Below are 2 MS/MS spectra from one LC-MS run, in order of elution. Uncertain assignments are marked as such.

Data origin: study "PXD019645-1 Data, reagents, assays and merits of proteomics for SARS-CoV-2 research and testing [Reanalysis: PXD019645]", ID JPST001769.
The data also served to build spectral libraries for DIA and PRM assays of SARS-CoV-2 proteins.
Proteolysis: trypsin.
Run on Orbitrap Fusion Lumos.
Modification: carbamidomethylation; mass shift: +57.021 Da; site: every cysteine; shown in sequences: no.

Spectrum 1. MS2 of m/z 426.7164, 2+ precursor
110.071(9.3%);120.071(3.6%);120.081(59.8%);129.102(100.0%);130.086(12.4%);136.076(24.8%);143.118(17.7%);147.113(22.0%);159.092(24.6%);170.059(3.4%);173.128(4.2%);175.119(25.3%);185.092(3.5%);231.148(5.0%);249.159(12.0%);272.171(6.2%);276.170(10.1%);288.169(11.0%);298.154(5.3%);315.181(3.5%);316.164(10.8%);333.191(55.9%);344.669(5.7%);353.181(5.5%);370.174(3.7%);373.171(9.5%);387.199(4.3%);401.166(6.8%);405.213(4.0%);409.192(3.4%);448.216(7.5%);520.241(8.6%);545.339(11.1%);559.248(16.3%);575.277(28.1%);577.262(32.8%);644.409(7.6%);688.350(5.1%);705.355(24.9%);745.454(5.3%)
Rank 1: none found

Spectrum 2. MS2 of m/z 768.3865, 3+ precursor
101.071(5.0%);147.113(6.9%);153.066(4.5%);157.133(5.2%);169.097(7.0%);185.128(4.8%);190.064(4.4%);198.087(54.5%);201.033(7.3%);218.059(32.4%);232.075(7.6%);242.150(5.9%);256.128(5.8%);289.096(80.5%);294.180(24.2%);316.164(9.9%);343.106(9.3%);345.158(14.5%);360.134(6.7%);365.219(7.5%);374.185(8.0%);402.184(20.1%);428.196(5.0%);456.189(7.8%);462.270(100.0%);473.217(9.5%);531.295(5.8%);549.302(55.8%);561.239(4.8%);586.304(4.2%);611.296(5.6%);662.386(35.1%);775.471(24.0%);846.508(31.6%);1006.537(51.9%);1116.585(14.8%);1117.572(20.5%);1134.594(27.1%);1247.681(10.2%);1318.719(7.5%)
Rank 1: unidentified